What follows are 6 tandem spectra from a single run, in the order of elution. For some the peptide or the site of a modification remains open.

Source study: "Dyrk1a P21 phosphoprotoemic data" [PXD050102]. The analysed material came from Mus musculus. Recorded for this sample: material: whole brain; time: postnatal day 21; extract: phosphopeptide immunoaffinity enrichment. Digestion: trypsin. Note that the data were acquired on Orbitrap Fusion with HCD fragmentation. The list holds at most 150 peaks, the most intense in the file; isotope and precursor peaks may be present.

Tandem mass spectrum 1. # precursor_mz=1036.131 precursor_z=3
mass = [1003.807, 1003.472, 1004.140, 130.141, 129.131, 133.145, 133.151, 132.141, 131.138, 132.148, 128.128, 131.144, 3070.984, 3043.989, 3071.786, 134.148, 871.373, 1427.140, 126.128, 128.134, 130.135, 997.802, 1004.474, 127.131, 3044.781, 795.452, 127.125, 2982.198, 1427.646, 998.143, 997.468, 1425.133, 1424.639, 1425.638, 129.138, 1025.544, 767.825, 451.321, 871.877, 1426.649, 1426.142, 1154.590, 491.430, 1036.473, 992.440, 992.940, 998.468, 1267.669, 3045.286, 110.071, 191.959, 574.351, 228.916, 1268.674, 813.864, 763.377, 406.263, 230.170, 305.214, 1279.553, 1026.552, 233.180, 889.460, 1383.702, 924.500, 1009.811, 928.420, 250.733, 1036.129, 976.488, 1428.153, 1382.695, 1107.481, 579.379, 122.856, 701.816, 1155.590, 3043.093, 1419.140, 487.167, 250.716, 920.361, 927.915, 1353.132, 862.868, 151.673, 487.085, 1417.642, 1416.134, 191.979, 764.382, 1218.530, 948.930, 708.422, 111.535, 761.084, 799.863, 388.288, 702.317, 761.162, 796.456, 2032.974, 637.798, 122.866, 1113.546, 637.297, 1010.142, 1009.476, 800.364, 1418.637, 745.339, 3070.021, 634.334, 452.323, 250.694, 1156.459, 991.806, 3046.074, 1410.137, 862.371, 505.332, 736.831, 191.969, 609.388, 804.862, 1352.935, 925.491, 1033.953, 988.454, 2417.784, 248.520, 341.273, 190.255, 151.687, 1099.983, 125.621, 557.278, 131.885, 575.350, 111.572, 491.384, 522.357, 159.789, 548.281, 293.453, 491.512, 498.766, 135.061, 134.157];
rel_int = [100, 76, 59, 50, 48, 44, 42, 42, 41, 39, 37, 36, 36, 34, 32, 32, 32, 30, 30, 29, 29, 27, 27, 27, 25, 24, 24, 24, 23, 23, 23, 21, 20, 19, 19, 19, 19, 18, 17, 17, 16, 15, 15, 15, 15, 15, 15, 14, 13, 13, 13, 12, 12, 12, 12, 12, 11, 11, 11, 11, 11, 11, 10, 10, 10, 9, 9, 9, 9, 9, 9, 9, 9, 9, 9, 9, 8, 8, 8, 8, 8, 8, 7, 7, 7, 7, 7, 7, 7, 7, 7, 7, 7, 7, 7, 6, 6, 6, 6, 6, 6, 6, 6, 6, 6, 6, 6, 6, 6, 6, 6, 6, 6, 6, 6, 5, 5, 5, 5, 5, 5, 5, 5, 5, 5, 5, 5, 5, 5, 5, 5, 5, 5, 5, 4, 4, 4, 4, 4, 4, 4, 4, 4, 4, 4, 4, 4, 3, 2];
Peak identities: 451.321 (y1 +K[TMTpro]); 579.379 (y2 +Q); 708.422 (y3 +E); 795.452 (y4 +S); 924.500 (y5 +E); 1025.544 (y6 +T); 1154.590 (y7 +E); 1267.669 (y8 +L); 634.334 (y8(2+)); 1382.695 (y9 +D); 406.263 (b1 +[TMTpro]-T); 505.332 (b2 +V); 920.361 (b13(2+)); 1156.459 (b17(2+)); 574.351 (b3-H3PO4); 889.460 (b6-H3PO4); 976.488 (b7-H3PO4); 1113.546 (b8-H3PO4); 557.278 (b8-H3PO4(2+)); 637.297 (b9-H3PO4(2+)); 701.816 (b10-H3PO4(2+)); 745.339 (b11-H3PO4(2+)); 813.864 (b12-H3PO4(2+)); 871.373 (b13-H3PO4(2+)); 927.915 (b14-H3PO4(2+)); 992.440 (b15-H3PO4(2+)); 1107.481 (b17-H3PO4(2+)); 1279.553 (b20-H3PO4(2+)); 1003.472 (precursor-H3PO4(3+)); 1036.129 (precursor(3+)); 110.071 (immonium H); 305.214 (whole tag); 126.128 (reporter ion); 127.125 (reporter ion); 127.131 (reporter ion); 128.128 (reporter ion); 128.134 (reporter ion); 129.131 (reporter ion); 129.138 (reporter ion); 130.135 (reporter ion); 130.141 (reporter ion); 131.138 (reporter ion); 131.144 (reporter ion); 132.141 (reporter ion); 132.148 (reporter ion); 133.145 (reporter ion); 133.151 (reporter ion); 134.148 (reporter ion); 134.157 (reporter ion); 452.323 (y1+i); 575.350 (b3-H3PO4+i); 637.798 (b9-H3PO4(2+)+i); 702.317 (b10-H3PO4(2+)+i); 796.456 (y4+i); 871.877 (b13-H3PO4(2+)+i); 928.420 (b14-H3PO4(2+)+i); 992.940 (b15-H3PO4(2+)+i); 1003.807 (precursor-H3PO4(3+)+i); 1004.140 (precursor-H3PO4(3+)+2i); 1004.474 (precursor-H3PO4(3+)+3i); 1026.552 (y6+i); 1155.590 (y7+i); 1268.674 (y8+i); 1383.702 (y9+i)
Suggested sequence: [TMTpro]-TVS[Phospho]GEESHC[Carbamidomethyl]ESHDLETESEQK[TMTpro]
Match probability: 0.98
Formula: C111[13C]14H199N30[15N]4O53PS
Monoisotopic mass: 3105.3731 Da
Intensity explained: 60%
Backbone bonds with an ion: 11 of 20
Protein match: Ankyrin-2 (Ank2, Q8C8R3)

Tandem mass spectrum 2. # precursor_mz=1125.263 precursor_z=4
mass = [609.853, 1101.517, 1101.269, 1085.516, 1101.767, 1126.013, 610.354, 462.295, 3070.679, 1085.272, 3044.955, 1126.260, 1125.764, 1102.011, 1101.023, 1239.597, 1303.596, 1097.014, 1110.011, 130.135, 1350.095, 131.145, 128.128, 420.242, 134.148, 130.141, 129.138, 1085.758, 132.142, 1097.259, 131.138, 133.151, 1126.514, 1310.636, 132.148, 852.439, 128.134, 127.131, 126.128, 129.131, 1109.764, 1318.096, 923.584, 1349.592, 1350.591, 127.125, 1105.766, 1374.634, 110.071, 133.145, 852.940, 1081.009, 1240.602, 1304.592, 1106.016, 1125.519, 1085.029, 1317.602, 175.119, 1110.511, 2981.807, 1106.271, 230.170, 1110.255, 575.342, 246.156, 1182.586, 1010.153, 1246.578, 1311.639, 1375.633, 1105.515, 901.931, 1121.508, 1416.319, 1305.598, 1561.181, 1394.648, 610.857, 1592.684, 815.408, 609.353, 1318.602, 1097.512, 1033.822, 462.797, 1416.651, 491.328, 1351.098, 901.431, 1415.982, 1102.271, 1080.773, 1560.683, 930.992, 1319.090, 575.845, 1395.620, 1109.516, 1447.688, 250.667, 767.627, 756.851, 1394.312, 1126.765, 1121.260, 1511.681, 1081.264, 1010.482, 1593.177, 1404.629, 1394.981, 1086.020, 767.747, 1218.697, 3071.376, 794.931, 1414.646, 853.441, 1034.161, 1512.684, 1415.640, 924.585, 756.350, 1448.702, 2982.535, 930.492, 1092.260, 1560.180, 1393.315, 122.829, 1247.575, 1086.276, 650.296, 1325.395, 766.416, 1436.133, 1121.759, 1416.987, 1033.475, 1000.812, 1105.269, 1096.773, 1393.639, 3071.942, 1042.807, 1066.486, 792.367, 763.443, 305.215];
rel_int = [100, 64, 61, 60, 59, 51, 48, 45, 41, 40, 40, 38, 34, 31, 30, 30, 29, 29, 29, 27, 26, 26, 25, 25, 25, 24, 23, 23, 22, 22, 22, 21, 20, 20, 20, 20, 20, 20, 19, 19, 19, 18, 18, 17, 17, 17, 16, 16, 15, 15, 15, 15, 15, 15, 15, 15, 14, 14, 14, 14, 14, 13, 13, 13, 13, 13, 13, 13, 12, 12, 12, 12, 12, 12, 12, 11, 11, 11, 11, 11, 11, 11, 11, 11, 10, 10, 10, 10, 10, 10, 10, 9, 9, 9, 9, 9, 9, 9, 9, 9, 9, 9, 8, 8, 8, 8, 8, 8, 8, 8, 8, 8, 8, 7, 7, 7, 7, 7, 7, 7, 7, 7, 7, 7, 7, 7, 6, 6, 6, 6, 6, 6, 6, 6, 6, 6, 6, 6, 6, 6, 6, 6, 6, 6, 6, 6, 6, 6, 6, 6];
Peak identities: 175.119 (y1 +R); 246.156 (y2 +A); 650.296 (y6); 792.367 (y8 +AA); 1246.578 (y12); 1303.596 (y13 +G); 1374.634 (y14 +A); 1511.681 (y15 +H); 756.350 (y15(2+)); 1349.592 (y26(2+)); 420.242 (b1 +[TMTpro]-D); 923.584 (b3 +AK[TMTpro]); 462.295 (b3(2+)); 575.342 (b5(2+) +PE); 815.408 (b9(2+)); 1239.597 (y13-CH4SO); 1310.636 (y14-CH4SO); 1447.688 (y15-CH4SO); 1317.602 (y26-CH4SO(2+)); 1218.697 (b6-H3PO4); 609.853 (b6-H3PO4(2+)); 766.416 (b9-H3PO4(2+)); 794.931 (b10-H3PO4(2+)); 110.071 (immonium H); 305.215 (whole tag); 126.128 (reporter ion); 127.125 (reporter ion); 127.131 (reporter ion); 128.128 (reporter ion); 128.134 (reporter ion); 129.131 (reporter ion); 129.138 (reporter ion); 130.135 (reporter ion); 130.141 (reporter ion); 131.138 (reporter ion); 131.145 (reporter ion); 132.142 (reporter ion); 132.148 (reporter ion); 133.145 (reporter ion); 133.151 (reporter ion); 134.148 (reporter ion); 462.797 (b3(2+)+i); 575.845 (b5(2+)+i); 610.354 (b6-H3PO4(2+)+i); 610.857 (b6-H3PO4(2+)+2i); 756.851 (y15(2+)+i); 924.585 (b3+i); 1240.602 (y13-CH4SO+i); 1247.575 (y12+i); 1304.592 (y13+i); 1305.598 (y13+2i); 1311.639 (y14-CH4SO+i); 1318.096 (y26-CH4SO(2+)+i); 1318.602 (y26-CH4SO(2+)+2i); 1350.095 (y26(2+)+i); 1350.591 (y26(2+)+2i); 1351.098 (y26(2+)+3i); 1375.633 (y14+i); 1448.702 (y15-CH4SO+i); 1512.684 (y15+i)
Suggested sequence: [TMTpro]-DAK[TMTpro]PES[Phospho]PSEGNGVNSSENQNQEHAGPVEEAAGAM[Oxidation]EAR
Match probability: 0.90
Formula: C167[13C]14H288N51[15N]4O74PS
Monoisotopic mass: 4497.0273 Da
Intensity explained: 44%
Backbone bonds with an ion: 13 of 36
Protein match: E3 ubiquitin-protein ligase HECW1 (Hecw1, Q8K4P8)

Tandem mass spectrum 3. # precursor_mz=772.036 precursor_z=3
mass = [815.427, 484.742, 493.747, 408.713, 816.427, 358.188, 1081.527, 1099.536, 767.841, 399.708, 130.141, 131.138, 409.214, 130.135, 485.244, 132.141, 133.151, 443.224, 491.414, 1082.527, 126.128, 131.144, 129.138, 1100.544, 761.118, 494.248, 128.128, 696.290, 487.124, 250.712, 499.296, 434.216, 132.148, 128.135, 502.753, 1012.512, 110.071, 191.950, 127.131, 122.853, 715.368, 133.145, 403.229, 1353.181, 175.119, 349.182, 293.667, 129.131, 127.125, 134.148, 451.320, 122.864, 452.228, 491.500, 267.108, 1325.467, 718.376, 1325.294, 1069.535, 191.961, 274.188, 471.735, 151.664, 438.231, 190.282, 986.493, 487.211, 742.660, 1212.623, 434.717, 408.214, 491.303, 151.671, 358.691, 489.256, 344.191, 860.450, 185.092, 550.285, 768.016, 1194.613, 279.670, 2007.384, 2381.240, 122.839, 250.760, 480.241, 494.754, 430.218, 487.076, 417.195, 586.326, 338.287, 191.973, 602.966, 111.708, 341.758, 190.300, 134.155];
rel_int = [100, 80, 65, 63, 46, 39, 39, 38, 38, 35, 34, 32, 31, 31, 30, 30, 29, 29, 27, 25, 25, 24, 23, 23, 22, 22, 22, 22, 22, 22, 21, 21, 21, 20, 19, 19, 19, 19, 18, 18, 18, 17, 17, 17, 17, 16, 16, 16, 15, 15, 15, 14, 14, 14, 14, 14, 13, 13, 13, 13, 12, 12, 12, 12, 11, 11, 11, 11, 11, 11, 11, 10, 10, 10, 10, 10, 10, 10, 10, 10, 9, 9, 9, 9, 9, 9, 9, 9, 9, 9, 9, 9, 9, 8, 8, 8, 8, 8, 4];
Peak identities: 175.119 (y1 +R); 274.188 (y2 +V); 403.229 (y3 +E); 718.376 (y6 +SID); 815.427 (y7 +P); 408.214 (y7(2+)); 499.296 (b2 +[TMTpro]-GH); 586.326 (b3 +S); 293.667 (b3(2+)); 715.368 (b4 +E); 358.188 (b4(2+)); 408.713 (b5(2+) +T); 452.228 (b6(2+) +S); 502.753 (b7(2+) +T); 1012.512 (y9-H3PO4); 1099.536 (y10-H3PO4); 1212.623 (y11-H3PO4); 349.182 (b4-H2O(2+)); 399.708 (b5-H2O(2+)); 443.224 (b6-H2O(2+)); 986.493 (b7-H2O); 493.747 (b7-H2O(2+)); 550.285 (b8-H2O(2+)); 185.092 (internal-PS); 110.071 (immonium H); 126.128 (reporter ion); 127.125 (reporter ion); 127.131 (reporter ion); 128.128 (reporter ion); 128.135 (reporter ion); 129.131 (reporter ion); 129.138 (reporter ion); 130.135 (reporter ion); 130.141 (reporter ion); 131.138 (reporter ion); 131.144 (reporter ion); 132.141 (reporter ion); 132.148 (reporter ion); 133.145 (reporter ion); 133.151 (reporter ion); 134.148 (reporter ion); 134.155 (reporter ion); 358.691 (b4(2+)+i); 409.214 (b5(2+)+i); 494.248 (b7-H2O(2+)+i); 494.754 (b7-H2O(2+)+2i); 816.427 (y7+i); 1100.544 (y10-H3PO4+i)
Suggested sequence: [TMTpro]-GHSETSTLSS[Phospho]QPSIDEVR
Match probability: 0.90
Alternative assignments: [TMTpro]-GHSETSTLS[Phospho]SQPSIDEVR [0.05]
Too few site-determining ions to place the modification firmly.
Formula: C86[13C]7H154N25[15N]2O39P
Monoisotopic mass: 2313.0810 Da
Intensity explained: 59%
Backbone bonds with an ion: 11 of 17

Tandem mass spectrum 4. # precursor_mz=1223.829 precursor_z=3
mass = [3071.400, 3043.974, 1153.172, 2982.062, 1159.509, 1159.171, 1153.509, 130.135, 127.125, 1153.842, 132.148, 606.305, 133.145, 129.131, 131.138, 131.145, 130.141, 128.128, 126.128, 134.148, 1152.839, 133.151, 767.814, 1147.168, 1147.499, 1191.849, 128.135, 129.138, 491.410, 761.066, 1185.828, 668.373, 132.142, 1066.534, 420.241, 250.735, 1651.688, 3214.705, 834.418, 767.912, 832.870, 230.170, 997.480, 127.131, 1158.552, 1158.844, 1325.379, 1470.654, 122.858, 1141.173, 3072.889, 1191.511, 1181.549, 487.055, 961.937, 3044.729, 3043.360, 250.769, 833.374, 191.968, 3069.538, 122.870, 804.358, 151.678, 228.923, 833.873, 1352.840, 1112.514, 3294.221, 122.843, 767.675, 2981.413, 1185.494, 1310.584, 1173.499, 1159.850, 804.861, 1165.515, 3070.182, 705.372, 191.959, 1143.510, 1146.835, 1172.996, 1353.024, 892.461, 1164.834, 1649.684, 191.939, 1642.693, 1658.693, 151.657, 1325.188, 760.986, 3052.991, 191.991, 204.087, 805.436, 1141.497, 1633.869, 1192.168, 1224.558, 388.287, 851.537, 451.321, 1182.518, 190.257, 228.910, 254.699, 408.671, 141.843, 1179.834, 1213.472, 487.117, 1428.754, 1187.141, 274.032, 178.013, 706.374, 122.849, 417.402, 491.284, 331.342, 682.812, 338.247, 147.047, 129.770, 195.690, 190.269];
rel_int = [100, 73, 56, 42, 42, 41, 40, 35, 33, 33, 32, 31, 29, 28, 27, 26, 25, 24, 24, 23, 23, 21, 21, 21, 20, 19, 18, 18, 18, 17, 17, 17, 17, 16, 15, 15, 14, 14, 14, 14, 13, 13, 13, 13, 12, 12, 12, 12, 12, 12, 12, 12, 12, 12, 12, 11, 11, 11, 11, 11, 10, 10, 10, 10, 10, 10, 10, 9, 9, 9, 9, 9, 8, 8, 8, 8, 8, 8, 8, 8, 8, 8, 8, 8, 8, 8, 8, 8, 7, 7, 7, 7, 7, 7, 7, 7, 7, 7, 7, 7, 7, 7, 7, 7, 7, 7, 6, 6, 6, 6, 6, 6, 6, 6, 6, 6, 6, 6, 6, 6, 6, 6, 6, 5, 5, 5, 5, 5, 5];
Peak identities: 451.321 (y1 +K[TMTpro]); 668.373 (y3 +GC[Carbamidomethyl]); 805.436 (y4 +H); 892.461 (y5 +S); 1066.534 (y7 +SS); 1181.549 (y8 +D); 1470.654 (y11 +SSD); 804.358 (y12(2+) +H); 832.870 (y13(2+) +G); 420.241 (b1 +[TMTpro]-D); 491.284 (b2 +A); 606.305 (b3 +D); 705.372 (b4 +V); 834.418 (b5 +E); 997.480 (b6 +Y); 126.128 (reporter ion); 127.125 (reporter ion); 127.131 (reporter ion); 128.128 (reporter ion); 128.135 (reporter ion); 129.131 (reporter ion); 129.138 (reporter ion); 130.135 (reporter ion); 130.141 (reporter ion); 131.138 (reporter ion); 131.145 (reporter ion); 132.142 (reporter ion); 132.148 (reporter ion); 133.145 (reporter ion); 133.151 (reporter ion); 134.148 (reporter ion); 706.374 (b4+i); 804.861 (y12(2+)+i); 833.374 (y13(2+)+i); 833.873 (y13(2+)+2i)
Suggested sequence: [TMTpro]-DADVEYNS[Phospho]ES[Phospho]SSSGLGHSSDDSSSHGC[Carbamidomethyl]K[TMTpro]
Match probability: 0.15
Alternative assignments: [TMTpro]-DADVEYNS[Phospho]ESS[Phospho]SSGLGHSSDDSSSHGC[Carbamidomethyl]K[TMTpro] [0.15]; [TMTpro]-DADVEYNS[Phospho]ESSS[Phospho]SGLGHSSDDSSSHGC[Carbamidomethyl]K[TMTpro] [0.15]; [TMTpro]-DADVEYNS[Phospho]ESSSS[Phospho]GLGHSSDDSSSHGC[Carbamidomethyl]K[TMTpro] [0.15]
Too few site-determining ions to place the modification firmly.

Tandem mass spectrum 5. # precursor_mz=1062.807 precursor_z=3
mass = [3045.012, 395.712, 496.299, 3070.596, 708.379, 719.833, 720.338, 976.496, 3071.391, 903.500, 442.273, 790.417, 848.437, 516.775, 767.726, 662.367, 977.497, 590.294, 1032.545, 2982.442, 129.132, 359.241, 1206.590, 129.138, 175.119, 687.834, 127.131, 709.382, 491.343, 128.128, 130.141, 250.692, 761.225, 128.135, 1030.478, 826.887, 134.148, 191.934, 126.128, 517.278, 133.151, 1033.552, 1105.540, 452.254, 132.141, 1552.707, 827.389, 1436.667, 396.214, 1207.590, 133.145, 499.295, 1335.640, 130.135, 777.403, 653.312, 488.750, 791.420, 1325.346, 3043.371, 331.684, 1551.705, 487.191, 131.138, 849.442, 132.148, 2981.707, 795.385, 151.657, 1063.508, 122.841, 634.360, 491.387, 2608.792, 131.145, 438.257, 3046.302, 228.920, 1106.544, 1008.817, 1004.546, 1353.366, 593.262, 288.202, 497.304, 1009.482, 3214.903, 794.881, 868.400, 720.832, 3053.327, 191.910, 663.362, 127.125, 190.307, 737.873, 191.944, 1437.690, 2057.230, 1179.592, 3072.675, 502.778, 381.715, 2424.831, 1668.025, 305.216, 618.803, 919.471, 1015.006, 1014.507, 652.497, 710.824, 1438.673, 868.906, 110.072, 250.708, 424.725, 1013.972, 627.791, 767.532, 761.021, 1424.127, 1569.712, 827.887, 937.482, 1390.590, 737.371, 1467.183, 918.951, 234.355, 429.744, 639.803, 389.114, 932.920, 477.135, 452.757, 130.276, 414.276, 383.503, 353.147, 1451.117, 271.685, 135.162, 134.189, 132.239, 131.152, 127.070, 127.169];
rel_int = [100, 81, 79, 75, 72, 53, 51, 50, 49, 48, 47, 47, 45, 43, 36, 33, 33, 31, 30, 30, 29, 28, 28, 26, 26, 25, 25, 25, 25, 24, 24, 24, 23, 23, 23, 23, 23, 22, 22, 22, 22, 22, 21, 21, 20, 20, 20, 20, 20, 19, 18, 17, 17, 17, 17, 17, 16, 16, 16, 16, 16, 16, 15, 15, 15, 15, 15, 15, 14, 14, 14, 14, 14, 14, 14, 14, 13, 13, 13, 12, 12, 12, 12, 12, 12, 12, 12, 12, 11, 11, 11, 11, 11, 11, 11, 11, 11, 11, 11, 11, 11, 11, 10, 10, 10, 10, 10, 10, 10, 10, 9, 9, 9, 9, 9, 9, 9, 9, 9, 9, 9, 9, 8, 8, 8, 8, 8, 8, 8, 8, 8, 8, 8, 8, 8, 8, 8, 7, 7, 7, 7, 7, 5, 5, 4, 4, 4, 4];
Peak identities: 175.119 (y1 +R); 288.202 (y2 +L); 359.241 (y3 +A); 496.299 (y4 +H); 708.379 (y6 +PD); 442.273 (b1 +[TMTpro]-H); 499.295 (b2 +G); 331.684 (b3(2+) +Y); 790.417 (b4 +Q); 395.712 (b4(2+)); 903.500 (b5 +L); 452.254 (b5(2+)); 1032.545 (b6 +E); 516.775 (b6(2+)); 590.294 (b7(2+) +M[Oxidation]); 618.803 (b8(2+) +G); 1438.673 (b10 +SD); 719.833 (b10(2+)); 826.887 (b12(2+) +VD); 777.403 (y7-H3PO4); 848.437 (y8-H3PO4); 424.725 (y8-H3PO4(2+)); 919.471 (y9-H3PO4); 976.496 (y10-H3PO4); 488.750 (y10-H3PO4(2+)); 1105.540 (y11-H3PO4); 593.262 (y11-H2O(2+)); 1206.590 (y12-H3PO4); 1335.640 (y13-H3PO4); 1436.667 (y14-H3PO4); 1551.705 (y15-H3PO4); 653.312 (b9-H2O(2+)); 710.824 (b10-H2O(2+)); 868.400 (b13-H2O(2+)); 932.920 (b14-H2O(2+)); 414.276 (a1); 634.360 (a3); 1004.546 (a6); 110.072 (immonium H); 305.216 (whole tag); 126.128 (reporter ion); 127.125 (reporter ion); 127.131 (reporter ion); 128.128 (reporter ion); 128.135 (reporter ion); 129.132 (reporter ion); 129.138 (reporter ion); 130.135 (reporter ion); 130.141 (reporter ion); 131.138 (reporter ion); 131.145 (reporter ion); 132.141 (reporter ion); 132.148 (reporter ion); 133.145 (reporter ion); 133.151 (reporter ion); 134.148 (reporter ion); 135.162 (reporter ion); 396.214 (b4(2+)+i); 452.757 (b5(2+)+i); 497.304 (y4+i); 517.278 (b6(2+)+i); 709.382 (y6+i); 720.338 (b10(2+)+i); 791.420 (b4+i); 827.389 (b12(2+)+i); 827.887 (b12(2+)+2i); 849.442 (y8-H3PO4+i); 868.906 (b13-H2O(2+)+i); 977.497 (y10-H3PO4+i); 1033.552 (b6+i); 1106.544 (y11-H3PO4+i); 1207.590 (y12-H3PO4+i); 1552.707 (y15-H3PO4+i)
Suggested sequence: [TMTpro]-HGYQLEM[Oxidation]GSDVDTETEGAAS[Phospho]PDHALR
Match probability: 0.99
Formula: C123[13C]7H202N35[15N]2O52PS
Monoisotopic mass: 3185.3933 Da
Intensity explained: 61%
Backbone bonds with an ion: 15 of 25
Protein match: Teneurin-1 (Tenm1, Q9WTS4)

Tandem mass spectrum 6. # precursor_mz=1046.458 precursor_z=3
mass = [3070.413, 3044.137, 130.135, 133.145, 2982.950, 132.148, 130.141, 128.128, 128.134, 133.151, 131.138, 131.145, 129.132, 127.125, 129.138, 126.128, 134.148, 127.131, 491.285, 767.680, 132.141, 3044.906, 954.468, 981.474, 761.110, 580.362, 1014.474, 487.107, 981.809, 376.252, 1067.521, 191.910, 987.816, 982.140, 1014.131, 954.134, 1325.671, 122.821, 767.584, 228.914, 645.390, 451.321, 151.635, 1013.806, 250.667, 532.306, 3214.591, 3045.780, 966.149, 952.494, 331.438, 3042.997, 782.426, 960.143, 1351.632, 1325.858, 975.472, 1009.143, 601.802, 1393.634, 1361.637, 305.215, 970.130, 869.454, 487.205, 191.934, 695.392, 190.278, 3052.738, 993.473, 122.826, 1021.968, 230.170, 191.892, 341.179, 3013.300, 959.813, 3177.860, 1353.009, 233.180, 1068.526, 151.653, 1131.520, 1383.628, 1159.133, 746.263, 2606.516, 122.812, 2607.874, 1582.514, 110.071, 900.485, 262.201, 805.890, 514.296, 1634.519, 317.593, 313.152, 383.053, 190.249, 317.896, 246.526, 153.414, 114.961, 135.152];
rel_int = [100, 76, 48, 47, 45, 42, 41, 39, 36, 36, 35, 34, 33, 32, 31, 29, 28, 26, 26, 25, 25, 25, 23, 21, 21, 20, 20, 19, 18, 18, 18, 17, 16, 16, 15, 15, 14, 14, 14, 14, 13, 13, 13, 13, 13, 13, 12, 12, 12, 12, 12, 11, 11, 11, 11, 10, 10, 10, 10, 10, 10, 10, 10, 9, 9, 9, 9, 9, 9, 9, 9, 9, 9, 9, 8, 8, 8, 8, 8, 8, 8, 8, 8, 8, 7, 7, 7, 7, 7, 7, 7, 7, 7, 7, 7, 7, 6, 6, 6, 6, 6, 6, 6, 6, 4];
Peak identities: 451.321 (y1 +K[TMTpro]); 580.362 (y2 +E); 695.392 (y3 +D); 782.426 (y4 +S); 869.454 (y5 +S); 1131.520 (y7 +DM[Oxidation]); 805.890 (y11(2+)); 376.252 (b1 +[TMTpro]-A); 952.494 (y6-CH4SO); 1067.521 (y7-CH4SO); 532.306 (b3-H3PO4); 645.390 (b4-H3PO4); 1013.806 (precursor-H3PO4(3+)); 110.071 (immonium H); 305.215 (whole tag); 126.128 (reporter ion); 127.125 (reporter ion); 127.131 (reporter ion); 128.128 (reporter ion); 128.134 (reporter ion); 129.132 (reporter ion); 129.138 (reporter ion); 130.135 (reporter ion); 130.141 (reporter ion); 131.138 (reporter ion); 131.145 (reporter ion); 132.141 (reporter ion); 132.148 (reporter ion); 133.145 (reporter ion); 133.151 (reporter ion); 134.148 (reporter ion); 135.152 (reporter ion); 1014.131 (precursor-H3PO4(3+)+i); 1014.474 (precursor-H3PO4(3+)+2i); 1068.526 (y7-CH4SO+i)
Suggested sequence: [TMTpro]-ASS[Phospho]IDS[Phospho]ASNTELQTHDM[Oxidation]SSDEK[TMTpro]
Match probability: 0.30
Alternative assignments: [TMTpro]-ASS[Phospho]IDSAS[Phospho]NTELQTHDM[Oxidation]SSDEK[TMTpro] [0.15]; [TMTpro]-AS[Phospho]SIDS[Phospho]ASNTELQTHDM[Oxidation]SSDEK[TMTpro] [0.10]; [TMTpro]-ASSIDS[Phospho]AS[Phospho]NTELQTHDM[Oxidation]SSDEK[TMTpro] [0.10]
Too few site-determining ions to place the modification firmly.